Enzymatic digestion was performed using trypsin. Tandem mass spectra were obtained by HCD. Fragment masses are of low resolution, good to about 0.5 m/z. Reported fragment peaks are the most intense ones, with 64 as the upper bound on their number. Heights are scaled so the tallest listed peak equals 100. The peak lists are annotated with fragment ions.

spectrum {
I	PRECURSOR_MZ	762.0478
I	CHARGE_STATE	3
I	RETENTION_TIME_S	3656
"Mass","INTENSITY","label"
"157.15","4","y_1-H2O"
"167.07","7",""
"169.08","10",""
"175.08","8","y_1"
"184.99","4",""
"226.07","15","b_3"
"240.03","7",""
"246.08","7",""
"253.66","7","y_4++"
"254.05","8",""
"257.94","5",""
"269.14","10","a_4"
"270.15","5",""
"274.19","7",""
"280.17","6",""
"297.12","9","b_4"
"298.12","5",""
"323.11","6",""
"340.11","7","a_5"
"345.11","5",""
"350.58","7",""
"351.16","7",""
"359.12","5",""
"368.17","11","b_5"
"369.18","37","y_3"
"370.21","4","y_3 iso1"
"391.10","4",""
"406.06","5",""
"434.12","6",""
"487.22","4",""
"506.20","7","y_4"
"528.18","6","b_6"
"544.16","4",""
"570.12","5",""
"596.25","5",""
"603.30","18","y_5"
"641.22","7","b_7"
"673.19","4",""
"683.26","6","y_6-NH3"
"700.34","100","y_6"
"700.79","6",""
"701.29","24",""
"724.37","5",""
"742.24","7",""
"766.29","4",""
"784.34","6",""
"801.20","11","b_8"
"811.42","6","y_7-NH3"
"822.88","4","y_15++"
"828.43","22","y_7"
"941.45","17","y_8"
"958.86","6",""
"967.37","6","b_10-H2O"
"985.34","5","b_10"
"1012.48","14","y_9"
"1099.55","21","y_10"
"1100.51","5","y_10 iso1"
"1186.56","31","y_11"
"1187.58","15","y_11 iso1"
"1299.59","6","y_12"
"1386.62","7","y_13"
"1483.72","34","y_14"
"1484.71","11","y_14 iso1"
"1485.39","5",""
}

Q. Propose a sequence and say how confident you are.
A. AGPAAC[Carbamidomethyl]LC[Carbamidomethyl]PSLSSALQPPHPPR
Certainty: firm

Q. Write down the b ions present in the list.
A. b3, b4, b5, b6, b7, b8 and b10.

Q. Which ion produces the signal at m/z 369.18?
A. The peak at m/z 369.18 is y_3: the last 3 residues (PPR), charge 1+.

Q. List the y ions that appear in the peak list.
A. y1, y3, y4, y5, y6, y7, y8, y9, y10, y11, y12, y13, y14 and y15.